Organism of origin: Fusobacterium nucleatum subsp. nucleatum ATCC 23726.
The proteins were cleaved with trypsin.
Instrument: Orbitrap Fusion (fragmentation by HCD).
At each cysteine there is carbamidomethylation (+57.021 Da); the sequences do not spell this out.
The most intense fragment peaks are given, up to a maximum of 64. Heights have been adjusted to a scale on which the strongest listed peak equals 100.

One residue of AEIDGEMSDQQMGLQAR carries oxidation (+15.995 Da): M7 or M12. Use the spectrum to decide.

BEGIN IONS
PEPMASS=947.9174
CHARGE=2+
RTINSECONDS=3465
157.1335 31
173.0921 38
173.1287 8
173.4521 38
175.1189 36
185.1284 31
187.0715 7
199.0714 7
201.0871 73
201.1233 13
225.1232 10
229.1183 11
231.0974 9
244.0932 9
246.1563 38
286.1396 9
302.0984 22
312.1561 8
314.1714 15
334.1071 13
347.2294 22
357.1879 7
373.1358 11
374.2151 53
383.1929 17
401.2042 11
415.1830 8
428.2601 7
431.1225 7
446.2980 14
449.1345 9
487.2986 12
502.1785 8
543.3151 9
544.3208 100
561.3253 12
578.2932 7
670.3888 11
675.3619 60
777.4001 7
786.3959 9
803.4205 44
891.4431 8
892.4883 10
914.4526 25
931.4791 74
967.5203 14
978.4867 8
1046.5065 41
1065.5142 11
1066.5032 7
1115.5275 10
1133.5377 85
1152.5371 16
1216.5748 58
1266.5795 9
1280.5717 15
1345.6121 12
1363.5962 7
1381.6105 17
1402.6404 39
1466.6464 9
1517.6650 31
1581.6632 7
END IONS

The modification is located at M7, i.e. AEIDGEM(ox)SDQQMGLQAR. Placement on M7 fits y6 at 675.3619, y8 at 931.4791 and y10 at 1133.5377; placement on M12 does not.

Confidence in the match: 99%
Peaks accounted for:
y1: 175.1189
y2: 246.1563
y3: 374.2151
y4: 487.2986
y5: 544.3208
y6: 675.3619
y7: 803.4205
y8: 931.4791
y9: 1046.5065
y10: 1133.5377
y11: 1280.5717
y13: 1466.6464
y14: 1581.6632
b2: 201.0871
b3: 314.1714
y3-NH3: 357.1879
y7-NH3: 786.3959
y8-NH3: 914.4526
y10-H2O: 1115.5275
y11-CH4SO: 1216.5748
y12-CH4SO: 1345.6121
y13-CH4SO: 1402.6404
y14-CH4SO: 1517.6650
a2: 173.0921
int(GE): 187.0715
int(ID-CO): 201.1233
int(ID): 229.1183
int(DQ): 244.0932
int(IDG): 286.1396
int(DGE): 302.0984
int(GEM(ox)): 334.1071
int(EIDG): 415.1830
int(DGEM(ox)): 449.1345